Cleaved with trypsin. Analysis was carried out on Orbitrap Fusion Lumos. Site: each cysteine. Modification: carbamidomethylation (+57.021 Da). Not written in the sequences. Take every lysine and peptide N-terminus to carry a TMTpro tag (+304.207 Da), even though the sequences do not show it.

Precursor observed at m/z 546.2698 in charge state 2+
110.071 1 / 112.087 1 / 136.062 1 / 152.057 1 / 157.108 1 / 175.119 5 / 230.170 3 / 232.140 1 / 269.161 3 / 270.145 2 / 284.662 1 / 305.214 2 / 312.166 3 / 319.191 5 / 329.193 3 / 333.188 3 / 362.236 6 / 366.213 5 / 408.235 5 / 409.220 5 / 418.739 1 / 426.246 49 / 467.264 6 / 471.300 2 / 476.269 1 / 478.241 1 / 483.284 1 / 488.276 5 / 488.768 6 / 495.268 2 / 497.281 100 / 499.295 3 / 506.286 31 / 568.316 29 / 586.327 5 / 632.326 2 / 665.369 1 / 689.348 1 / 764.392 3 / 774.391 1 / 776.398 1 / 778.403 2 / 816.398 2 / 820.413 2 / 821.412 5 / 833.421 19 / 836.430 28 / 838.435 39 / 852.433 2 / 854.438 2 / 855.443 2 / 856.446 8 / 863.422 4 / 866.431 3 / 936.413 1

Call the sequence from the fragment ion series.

Taking the precursor at m/z 546.2698 with its charge of 2+, we get a neutral mass of 1090.525 Da.

The y ladder begins at 19.018 (water plus a proton) and is read from the C-terminus:
y1 175.119: +156.101 = R
y2 232.140: +57.021 = G
y3 329.193: +97.053 = P
y4 426.246: +97.053 = P
Remaining mass between the last y ion and MH+: 665.29 = residues left unassigned

b series, reading in from the N-terminus, initial value a proton (1.007):
b1 362.236: +361.229 = G with the terminal +304.21
b2 499.295: +137.059 = H

b 499.295 plus y 426.246 differs from the neutral mass plus two protons by 167.00 = S(+79.97)

GHS[Phospho]PPGR matches; calculated mass 1090.525 Da.

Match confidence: 0.99
Peak assignments: imm H = 110.07, imm R-NH3 = 112.09, y1-H2O = 157.11, y1 = 175.12, y2 = 232.14, intact tag = 305.21, y3-NH3 = 312.17, y3 = 329.19, b4-H3PO4^2 = 333.19, b1 = 362.24, y4-H2O = 408.24, y4-NH3 = 409.22, y4 = 426.25, a2 = 471.30, y5-H3PO4 = 495.27, precursor-H3PO4^2 = 497.28, b2 = 499.30, b3-H3PO4 = 568.32, y6-H3PO4 = 632.33, b4-H3PO4 = 665.37